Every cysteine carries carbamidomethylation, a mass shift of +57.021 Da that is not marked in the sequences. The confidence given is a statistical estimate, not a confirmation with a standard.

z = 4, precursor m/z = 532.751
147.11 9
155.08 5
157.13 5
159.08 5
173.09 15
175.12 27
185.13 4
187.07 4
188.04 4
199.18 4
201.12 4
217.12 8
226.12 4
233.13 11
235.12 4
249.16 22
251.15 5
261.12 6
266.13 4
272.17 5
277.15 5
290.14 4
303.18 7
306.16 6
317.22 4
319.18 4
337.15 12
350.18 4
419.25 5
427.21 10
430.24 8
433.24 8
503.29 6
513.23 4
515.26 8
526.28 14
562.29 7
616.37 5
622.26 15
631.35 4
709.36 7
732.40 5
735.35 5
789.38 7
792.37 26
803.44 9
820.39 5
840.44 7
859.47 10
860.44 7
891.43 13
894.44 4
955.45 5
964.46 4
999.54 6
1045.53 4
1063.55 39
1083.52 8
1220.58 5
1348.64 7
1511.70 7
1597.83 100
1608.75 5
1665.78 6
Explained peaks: {"175.12": "y1", "249.16": "a2", "266.13": "internal-AGH", "277.15": "b2", "290.14": "y2", "427.21": "y3", "526.28": "y4", "840.44": "y7", "955.45": "y8", "1083.52": "y9", "1220.58": "y10", "1348.64": "y12", "1511.70": "y13", "1608.75": "y14", "1665.78": "y15"}
Best hit: YLADGPYAGHQDTNVVHDR
Confidence: 0.99
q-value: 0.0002
Taxon: Streptomyces rimosus
Precursor neutral mass: 2126.975 Da

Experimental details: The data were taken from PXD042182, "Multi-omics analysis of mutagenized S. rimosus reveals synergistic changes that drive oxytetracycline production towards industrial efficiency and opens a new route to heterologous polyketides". The sample under study is from Streptomyces rimosus subsp. rimosus. Conditions of this sample: material: cells. Digestion enzyme: trypsin. Recorded on Q Exactive HF. The software merged each recognised isotope cluster into one peak at charge 1.